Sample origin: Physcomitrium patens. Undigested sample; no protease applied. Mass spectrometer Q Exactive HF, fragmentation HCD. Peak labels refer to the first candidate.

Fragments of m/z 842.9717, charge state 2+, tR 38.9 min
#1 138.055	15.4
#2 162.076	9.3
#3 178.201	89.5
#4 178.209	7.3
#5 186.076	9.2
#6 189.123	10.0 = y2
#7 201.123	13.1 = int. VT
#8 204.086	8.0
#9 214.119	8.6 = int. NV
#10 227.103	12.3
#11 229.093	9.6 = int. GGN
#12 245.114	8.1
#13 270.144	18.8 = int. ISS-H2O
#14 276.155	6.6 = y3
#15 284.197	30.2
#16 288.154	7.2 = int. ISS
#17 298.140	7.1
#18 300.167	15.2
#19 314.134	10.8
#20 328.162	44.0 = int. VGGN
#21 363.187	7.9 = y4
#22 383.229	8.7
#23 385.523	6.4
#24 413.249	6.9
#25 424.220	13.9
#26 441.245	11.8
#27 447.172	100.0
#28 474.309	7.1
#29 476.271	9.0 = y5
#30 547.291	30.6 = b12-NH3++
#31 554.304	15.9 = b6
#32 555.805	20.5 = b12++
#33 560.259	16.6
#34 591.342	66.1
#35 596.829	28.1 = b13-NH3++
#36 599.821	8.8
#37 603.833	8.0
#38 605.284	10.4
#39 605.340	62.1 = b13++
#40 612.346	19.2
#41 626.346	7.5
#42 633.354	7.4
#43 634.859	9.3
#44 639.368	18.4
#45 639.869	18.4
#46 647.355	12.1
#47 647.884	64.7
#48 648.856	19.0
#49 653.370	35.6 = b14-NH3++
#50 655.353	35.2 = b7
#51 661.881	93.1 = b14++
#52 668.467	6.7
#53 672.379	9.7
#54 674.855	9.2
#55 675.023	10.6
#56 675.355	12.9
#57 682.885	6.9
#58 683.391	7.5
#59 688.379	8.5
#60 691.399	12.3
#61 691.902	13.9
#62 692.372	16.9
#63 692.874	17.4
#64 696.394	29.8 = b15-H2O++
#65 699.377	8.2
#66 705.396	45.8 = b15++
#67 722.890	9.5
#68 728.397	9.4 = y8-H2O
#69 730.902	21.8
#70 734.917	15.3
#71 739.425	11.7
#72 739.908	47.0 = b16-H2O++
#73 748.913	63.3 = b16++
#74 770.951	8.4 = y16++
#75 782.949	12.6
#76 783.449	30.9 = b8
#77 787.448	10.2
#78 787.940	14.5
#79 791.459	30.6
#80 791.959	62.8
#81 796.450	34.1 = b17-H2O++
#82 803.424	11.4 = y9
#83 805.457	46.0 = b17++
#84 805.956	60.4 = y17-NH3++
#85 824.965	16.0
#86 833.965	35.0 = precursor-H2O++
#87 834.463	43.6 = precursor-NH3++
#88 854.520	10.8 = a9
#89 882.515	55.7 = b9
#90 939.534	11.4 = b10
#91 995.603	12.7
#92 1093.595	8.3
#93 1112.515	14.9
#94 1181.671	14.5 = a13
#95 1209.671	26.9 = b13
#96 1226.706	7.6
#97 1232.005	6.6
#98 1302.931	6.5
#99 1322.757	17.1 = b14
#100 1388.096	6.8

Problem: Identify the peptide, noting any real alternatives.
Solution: GSGPRVTKVGGNVISSLG (firm, 99%)